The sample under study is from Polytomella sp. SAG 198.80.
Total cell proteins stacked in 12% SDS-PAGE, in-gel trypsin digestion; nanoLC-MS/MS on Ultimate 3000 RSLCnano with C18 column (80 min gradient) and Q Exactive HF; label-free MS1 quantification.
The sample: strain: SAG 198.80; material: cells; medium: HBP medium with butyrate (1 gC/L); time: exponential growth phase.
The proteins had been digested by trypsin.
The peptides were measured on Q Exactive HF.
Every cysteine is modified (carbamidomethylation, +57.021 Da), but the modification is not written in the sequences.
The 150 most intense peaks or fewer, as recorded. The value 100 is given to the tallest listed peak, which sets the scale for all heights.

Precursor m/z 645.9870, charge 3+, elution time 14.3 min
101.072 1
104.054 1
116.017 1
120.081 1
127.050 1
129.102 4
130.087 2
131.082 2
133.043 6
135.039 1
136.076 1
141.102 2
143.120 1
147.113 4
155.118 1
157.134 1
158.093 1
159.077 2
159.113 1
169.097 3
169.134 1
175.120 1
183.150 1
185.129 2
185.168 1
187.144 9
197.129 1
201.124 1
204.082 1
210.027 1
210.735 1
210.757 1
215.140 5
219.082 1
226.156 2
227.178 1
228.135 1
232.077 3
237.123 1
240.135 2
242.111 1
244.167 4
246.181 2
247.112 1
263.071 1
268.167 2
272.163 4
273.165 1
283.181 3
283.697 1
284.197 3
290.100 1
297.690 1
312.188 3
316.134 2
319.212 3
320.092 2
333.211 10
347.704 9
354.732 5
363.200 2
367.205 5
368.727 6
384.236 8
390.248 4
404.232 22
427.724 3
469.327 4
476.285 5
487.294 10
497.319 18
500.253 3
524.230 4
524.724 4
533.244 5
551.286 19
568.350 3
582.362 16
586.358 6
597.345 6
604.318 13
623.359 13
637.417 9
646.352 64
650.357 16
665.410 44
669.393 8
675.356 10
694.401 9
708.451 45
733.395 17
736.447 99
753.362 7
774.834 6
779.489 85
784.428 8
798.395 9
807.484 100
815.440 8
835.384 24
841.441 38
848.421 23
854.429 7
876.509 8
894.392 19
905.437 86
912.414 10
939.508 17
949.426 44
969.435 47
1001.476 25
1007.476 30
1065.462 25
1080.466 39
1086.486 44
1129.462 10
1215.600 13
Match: LNRLPAAACGDM[Oxidation]VM[Oxidation]ASVK [secure, 99%]
Modifications: oxidation on M12 and oxidation on M14; Theoretical neutral mass: 1934.9376 Da; Error: +0.8 ppm; Intensity explained: 51%; Cleavages seen: 14 of 17; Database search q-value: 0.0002; From protein: 60S ribosomal protein L23 (PPAR00522_LOCUS13739, A0A7S0YIV3); Residues: 49-66; Residues the ladder does not order: L1-N2, D11-M12, M14-A15
Fragment annotation: 147.113: y1 | 246.181: y2 | 333.211: y3 | 551.286: y5 | 650.357: y6 | 912.414: y8 | 969.435: y9 | 1129.462: y10 | 228.135: b2 | 384.236: b3 | 497.319: b4 | 297.690: b5(2+) | 665.410: b6 | 736.447: b7 | 368.727: b7(2+) | 807.484: b8 | 129.102: y1-18 | 130.087: y1-17 | 586.358: y6-64 | 733.395: y7-64 | 848.421: y8-64 | 905.437: y9-64 | 469.327: a4 | 637.417: a6 | 708.451: a7 | 779.489: a8 | 240.135: internal-PAA | 320.092: internal-GDM[Oxidation] | 104.054: imm(M) | 133.043: imm(C(cam))